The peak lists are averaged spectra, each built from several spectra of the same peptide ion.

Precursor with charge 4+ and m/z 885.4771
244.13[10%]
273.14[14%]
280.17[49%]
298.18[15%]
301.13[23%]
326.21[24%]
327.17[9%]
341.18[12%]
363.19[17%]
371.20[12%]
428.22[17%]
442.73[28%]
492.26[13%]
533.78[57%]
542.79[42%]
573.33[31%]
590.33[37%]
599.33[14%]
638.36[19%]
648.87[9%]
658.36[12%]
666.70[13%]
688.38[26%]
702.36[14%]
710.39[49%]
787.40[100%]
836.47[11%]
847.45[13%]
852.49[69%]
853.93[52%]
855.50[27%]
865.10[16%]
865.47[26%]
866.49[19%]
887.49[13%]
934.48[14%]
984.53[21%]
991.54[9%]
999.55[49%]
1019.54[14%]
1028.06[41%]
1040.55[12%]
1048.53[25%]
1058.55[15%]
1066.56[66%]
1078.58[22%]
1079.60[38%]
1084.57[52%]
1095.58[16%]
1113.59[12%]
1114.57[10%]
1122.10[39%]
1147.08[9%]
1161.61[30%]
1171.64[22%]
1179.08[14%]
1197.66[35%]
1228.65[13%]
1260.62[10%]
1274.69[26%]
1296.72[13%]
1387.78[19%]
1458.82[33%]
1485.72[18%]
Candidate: TLRESAEPVTIVSTGPQTNVALLLNSHPELHSK, secure, 99%
Modified residues: none
Share of listed intensity explained: 61%
Bond coverage: 20 of 32
Taxon: Escherichia coli
Peak assignments:
244.13[10%] = unassigned
273.14[14%] = unassigned
280.17[49%] = internal PVT-H2O
298.18[15%] = internal PVT
301.13[23%] = unassigned
326.21[24%] = unassigned
327.17[9%] = internal PQT
341.18[12%] = unassigned
363.19[17%] = unassigned
371.20[12%] = y3
428.22[17%] = unassigned
442.73[28%] = b8++
492.26[13%] = b9++
533.78[57%] = b10-H2O++
542.79[42%] = b10++
573.33[31%] = unassigned
590.33[37%] = b11-H2O++
599.33[14%] = b11++
638.36[19%] = unassigned
648.87[9%] = b12++
658.36[12%] = b6
666.70[13%] = y18+++
688.38[26%] = unassigned
702.36[14%] = unassigned
710.39[49%] = y6
787.40[100%] = b7
836.47[11%] = y15++
847.45[13%] = y7
852.49[69%] = unassigned
853.93[52%] = unassigned
855.50[27%] = unassigned
865.10[16%] = unassigned
865.47[26%] = unassigned
866.49[19%] = unassigned
887.49[13%] = unassigned
934.48[14%] = y8
984.53[21%] = unassigned
991.54[9%] = unassigned
999.55[49%] = y18++
1019.54[14%] = unassigned
1028.06[41%] = y19++
1040.55[12%] = unassigned
1048.53[25%] = y9
1058.55[15%] = unassigned
1066.56[66%] = b10-H2O
1078.58[22%] = y20++
1079.60[38%] = unassigned
1084.57[52%] = b10
1095.58[16%] = unassigned
1113.59[12%] = y21-NH3++
1114.57[10%] = unassigned
1122.10[39%] = y21++
1147.08[9%] = unassigned
1161.61[30%] = y10
1171.64[22%] = y22++
1179.08[14%] = unassigned
1197.66[35%] = b11
1228.65[13%] = unassigned
1260.62[10%] = unassigned
1274.69[26%] = y11
1296.72[13%] = b12
1387.78[19%] = y12
1458.82[33%] = y13
1485.72[18%] = unassigned

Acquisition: The origin of the sample is Escherichia coli. Peptides were fragmented with HCD.